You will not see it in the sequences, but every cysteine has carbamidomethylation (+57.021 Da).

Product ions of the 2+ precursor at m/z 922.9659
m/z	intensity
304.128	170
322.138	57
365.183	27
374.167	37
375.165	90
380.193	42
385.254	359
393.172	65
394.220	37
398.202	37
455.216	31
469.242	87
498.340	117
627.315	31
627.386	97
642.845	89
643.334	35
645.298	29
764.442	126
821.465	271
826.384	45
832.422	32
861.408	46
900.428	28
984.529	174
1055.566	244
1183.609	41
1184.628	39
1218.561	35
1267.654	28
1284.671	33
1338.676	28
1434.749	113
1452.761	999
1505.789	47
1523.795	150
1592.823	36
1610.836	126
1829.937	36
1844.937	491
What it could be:
* SFSAPATQAYGHEIPLR: 0.99
Elemental formula: C83H125N23O25 | Calculated monoisotopic mass: 1843.9217 Da | Mass error: -2.4 ppm | Explained intensity: 92% | Taxon: Homo sapiens | Residues the ladder does not order: S1-F2, P5-A6, P15-R17
Annotated peaks:
304.128	170	b3-H2O
322.138	57	b3
365.183	27	a4
374.167	37	?
375.165	90	b4-H2O
380.193	42	internal HEI
385.254	359	y3
393.172	65	b4
394.220	37	?
398.202	37	internal PATQ
455.216	31	?
469.242	87	internal PATQA
498.340	117	y4
627.315	31	?
627.386	97	y5
642.845	89	y11²⁺
643.334	35	?
645.298	29	?
764.442	126	y6
821.465	271	y7
826.384	45	?
832.422	32	?
861.408	46	b9
900.428	28	?
984.529	174	y8
1055.566	244	y9
1183.609	41	y10
1184.628	39	?
1218.561	35	b12
1267.654	28	y11-NH3
1284.671	33	y11
1338.676	28	y12-NH3
1434.749	113	y13-H2O
1452.761	999	y13
1505.789	47	y14-H2O
1523.795	150	y14
1592.823	36	y15-H2O
1610.836	126	y15
1829.937	36	?
1844.937	491	parent

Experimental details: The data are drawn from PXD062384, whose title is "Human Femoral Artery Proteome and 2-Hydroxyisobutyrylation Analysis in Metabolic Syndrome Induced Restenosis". The material is from Homo sapiens. Digestion protease: trypsin. Spectrometer: timsTOF Pro. Fragments with a clear isotope pattern were recalculated as singly charged ions.